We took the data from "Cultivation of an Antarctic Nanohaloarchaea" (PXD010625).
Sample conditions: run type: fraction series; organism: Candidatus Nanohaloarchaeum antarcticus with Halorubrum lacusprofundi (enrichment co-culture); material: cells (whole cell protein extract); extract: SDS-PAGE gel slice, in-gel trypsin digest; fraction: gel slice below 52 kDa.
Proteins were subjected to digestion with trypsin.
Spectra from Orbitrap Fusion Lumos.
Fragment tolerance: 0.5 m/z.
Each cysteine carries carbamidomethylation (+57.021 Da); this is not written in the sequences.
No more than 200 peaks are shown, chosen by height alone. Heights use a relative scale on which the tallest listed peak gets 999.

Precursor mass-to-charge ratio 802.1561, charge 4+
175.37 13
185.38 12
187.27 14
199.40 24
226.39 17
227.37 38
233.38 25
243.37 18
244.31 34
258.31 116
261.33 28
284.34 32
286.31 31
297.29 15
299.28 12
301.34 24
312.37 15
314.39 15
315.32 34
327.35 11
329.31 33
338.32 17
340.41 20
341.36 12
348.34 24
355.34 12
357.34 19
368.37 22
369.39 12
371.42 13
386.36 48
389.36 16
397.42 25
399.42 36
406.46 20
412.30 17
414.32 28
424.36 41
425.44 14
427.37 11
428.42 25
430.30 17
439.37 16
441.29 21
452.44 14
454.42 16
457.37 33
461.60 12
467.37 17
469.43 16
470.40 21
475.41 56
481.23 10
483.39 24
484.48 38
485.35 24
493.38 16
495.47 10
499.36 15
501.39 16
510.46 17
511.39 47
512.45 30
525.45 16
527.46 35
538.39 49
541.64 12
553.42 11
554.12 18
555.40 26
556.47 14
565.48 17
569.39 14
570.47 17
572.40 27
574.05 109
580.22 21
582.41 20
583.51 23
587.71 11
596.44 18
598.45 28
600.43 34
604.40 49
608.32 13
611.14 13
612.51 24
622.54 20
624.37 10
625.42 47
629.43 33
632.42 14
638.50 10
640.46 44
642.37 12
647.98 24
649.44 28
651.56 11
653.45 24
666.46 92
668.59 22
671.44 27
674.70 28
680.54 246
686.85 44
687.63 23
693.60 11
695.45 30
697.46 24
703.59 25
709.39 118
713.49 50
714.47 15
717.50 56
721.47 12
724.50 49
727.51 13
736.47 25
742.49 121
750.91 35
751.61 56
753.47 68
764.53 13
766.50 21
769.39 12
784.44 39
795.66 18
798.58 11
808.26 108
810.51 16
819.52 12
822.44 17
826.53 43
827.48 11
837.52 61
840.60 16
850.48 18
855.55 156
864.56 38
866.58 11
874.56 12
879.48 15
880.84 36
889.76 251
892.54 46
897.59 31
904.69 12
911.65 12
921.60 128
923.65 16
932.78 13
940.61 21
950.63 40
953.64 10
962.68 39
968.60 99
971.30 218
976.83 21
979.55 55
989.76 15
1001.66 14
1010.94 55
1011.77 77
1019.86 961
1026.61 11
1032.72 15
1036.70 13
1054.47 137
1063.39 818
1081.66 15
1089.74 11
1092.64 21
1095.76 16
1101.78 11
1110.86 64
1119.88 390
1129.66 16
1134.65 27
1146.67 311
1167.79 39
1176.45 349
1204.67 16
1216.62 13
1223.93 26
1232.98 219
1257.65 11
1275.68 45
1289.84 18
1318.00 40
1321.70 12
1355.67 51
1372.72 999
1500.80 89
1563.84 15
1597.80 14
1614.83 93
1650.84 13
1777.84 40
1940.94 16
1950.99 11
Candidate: AADAGADGLLLISPYYNKPEPQGFLEHYR
Match probability: 0.99
Modified residues: none
Formula: C147H217N37O44
Cleavages seen: 22 of 28
Marked peaks: 258.31 is b3 | 329.31 is b4 | 386.36 is b5 | 475.41 is y3 | 572.40 is b7 | 574.05 is y9++ | 604.40 is y4 | 629.43 is b8 | 709.39 is y17+++ | 717.50 is y5 | 724.50 is b9-H2O | 742.49 is b9 | 808.26 is y13++ | 837.52 is b10-H2O | 855.55 is b10 | 864.56 is y6 | 889.76 is y14++ | 921.60 is y7 | 950.63 is b11-H2O | 968.60 is b11 | 971.30 is y15++ | 1019.86 is y16++ | 1054.47 is y17-H2O++ or y17-NH3++ | 1063.39 is y17++ | 1119.88 is y18++ | 1146.67 is y9 | 1176.45 is y19++ | 1232.98 is y20++ | 1275.68 is y10 | 1318.00 is y22++ | 1372.72 is y11 | 1500.80 is y12 | 1614.83 is y13 | 1777.84 is y14